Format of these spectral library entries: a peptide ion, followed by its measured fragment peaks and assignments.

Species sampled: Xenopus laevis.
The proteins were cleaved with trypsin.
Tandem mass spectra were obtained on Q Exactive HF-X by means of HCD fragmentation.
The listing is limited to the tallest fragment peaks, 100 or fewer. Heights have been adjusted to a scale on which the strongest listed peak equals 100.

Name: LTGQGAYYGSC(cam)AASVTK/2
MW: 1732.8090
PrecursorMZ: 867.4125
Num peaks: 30
137.32 19
147.11 26 y(1)
158.96 31
187.14 21 a(2)
214.93 93
215.14 53 b(2)
218.71 17
248.16 38 y(2)
248.68 21
254.15 23 b(3)-18
282.93 18
287.13 38 internal TGQ
287.37 22
301.63 23
301.64 54
380.15 20
397.23 19
409.68 20
460.19 23
723.33 22
782.88 29
803.43 32
854.39 26 b(8)
880.42 88 y(9)
1005.53 23
1043.49 100 y(10)
1079.38 21
1206.54 89 y(11)
1277.59 21 y(12)
1334.61 57 y(13)
Probability correct: 0.99